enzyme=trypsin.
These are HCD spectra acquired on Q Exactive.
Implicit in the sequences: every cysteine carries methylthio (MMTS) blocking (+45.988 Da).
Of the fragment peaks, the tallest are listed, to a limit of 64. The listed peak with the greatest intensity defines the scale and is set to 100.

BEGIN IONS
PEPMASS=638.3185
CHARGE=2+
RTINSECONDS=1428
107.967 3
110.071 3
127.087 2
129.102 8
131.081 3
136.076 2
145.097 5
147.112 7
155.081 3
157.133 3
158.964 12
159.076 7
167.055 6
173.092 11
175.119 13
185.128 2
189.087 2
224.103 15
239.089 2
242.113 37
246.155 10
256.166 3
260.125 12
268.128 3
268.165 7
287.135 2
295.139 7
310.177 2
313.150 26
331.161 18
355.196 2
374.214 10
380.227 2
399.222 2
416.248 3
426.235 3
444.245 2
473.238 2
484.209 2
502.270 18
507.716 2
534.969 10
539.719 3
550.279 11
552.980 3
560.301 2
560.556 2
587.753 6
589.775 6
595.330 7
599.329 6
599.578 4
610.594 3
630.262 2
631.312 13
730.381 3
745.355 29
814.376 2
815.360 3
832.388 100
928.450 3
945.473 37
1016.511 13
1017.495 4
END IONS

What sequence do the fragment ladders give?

The precursor ion (m/z 638.3185, charge 2+) has a neutral mass of 1274.622 Da.

y series, reading in from the C-terminus, initial value water plus a proton (19.018):
y1 175.119: +156.101 = R
y2 246.155: +71.036 = A
y3 374.214: +128.059 = Q
y4 502.270: +128.056 = Q
y5 631.312: +129.042 = E
y6 745.355: +114.043 = N
y7 832.388: +87.033 = S
y8 945.473: +113.085 = L/I
y9 1016.511: +71.038 = A
From the final y ion to the full peptide (MH+): 259.12 = possibly K + M, or M + Q

b ladder (N-terminus first), start = proton (1.007):
b2 159.076: +158.069 = possibly A + S, or G + T
b3 260.125: +101.049 = T
b4 331.161: +71.036 = A
b5 444.245: +113.084 = L/I

That gives <158.069>TALSNEQQAR; these steps do not settle the rest. Any L could be I.

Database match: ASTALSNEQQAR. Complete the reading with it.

AS accounts for the 158.069 gap (calc. 158.069).
Calculated mass 1274.621 Da; observed 1274.622 Da.

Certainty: very high
Interpreted peaks: 131.081 [a2]; 145.097 [int(TA-CO)]; 155.081 [int(TA-H2O)]; 157.133 [int(AL-CO)]; 159.076 [b2]; 173.092 [int(TA)]; 175.119 [y1]; 185.128 [int(AL)]; 189.087 [int(ST)]; 242.113 [b3-H2O]; 246.155 [y2]; 260.125 [b3]; 313.150 [b4-H2O]; 331.161 [b4]; 374.214 [y3]; 416.248 [a5]; 426.235 [b5-H2O]; 444.245 [b5]; 473.238 [y8++]; 502.270 [y4]; 550.279 [y10-H2O++]; 631.312 [y5]; 745.355 [y6]; 814.376 [y7-H2O]; 815.360 [y7-NH3]; 832.388 [y7]; 928.450 [y8-NH3]; 945.473 [y8]; 1016.511 [y9]